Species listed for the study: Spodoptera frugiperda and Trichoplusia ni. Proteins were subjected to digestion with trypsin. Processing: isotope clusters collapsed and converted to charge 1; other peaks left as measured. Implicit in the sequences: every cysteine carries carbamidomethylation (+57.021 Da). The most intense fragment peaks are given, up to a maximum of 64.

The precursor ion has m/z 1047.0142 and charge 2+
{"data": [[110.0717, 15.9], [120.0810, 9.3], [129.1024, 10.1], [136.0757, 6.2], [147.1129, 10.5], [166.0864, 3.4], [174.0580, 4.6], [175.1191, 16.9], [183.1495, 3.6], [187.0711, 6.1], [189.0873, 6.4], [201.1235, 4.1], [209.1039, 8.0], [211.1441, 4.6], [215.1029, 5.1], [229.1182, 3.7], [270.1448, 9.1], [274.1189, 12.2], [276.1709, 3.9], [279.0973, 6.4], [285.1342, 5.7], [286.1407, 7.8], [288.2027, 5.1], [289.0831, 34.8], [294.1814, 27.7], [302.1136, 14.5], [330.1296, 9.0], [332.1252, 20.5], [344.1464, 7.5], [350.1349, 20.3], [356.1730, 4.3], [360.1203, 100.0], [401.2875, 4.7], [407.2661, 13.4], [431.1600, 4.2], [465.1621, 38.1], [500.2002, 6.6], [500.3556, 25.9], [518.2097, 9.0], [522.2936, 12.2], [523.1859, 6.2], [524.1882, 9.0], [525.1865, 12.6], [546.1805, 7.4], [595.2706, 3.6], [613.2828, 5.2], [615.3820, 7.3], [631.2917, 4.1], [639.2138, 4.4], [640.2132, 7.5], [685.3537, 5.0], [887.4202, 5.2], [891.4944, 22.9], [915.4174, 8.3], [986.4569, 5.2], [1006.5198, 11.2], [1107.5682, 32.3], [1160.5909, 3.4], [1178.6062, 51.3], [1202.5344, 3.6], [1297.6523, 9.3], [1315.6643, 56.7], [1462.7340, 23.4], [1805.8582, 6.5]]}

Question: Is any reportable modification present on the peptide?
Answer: No, nothing to report.

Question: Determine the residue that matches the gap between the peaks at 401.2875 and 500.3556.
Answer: Here the gap is 99.0681, a match for valine (V) with its residue mass of 99.0684.

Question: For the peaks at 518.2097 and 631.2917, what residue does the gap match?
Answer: The gap comes to 113.0820. The residue that fits is leucine or isoleucine (L/I), residue mass 113.0841.

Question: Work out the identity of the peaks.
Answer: {"y1": 175.1191, "y2": 288.2027, "y3": 401.2875, "y4": 500.3556, "y5": 615.3820, "y7": 891.4944, "y8": 1006.5198, "y9": 1107.5682, "y10": 1178.6062, "y11": 1315.6643, "y12": 1462.7340, "b2": 189.0873, "b5": 518.2097, "b6": 631.2917, "b8": 915.4174, "b9": 986.4569, "b11": 1202.5344, "y10-18": 1160.5909, "y11-18": 1297.6523, "b3-18": 270.1448, "b5-18": 500.2002, "b6-18": 613.2828, "a8": 887.4202, "internal TV": 201.1235, "internal HA": 209.1039, "internal VD": 215.1029, "internal DL": 229.1182, "internal FH": 285.1342, "internal VDD": 330.1296, "internal DDL": 344.1464, "internal FHA": 356.1730, "H immonium": 110.0717, "F immonium": 120.0810}

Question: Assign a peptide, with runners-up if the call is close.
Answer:
1. STVDDLFHATDFEDVILR [near certain]

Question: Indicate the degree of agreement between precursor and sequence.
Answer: The error is +1.2 ppm, given a calculated m/z of 1047.0129.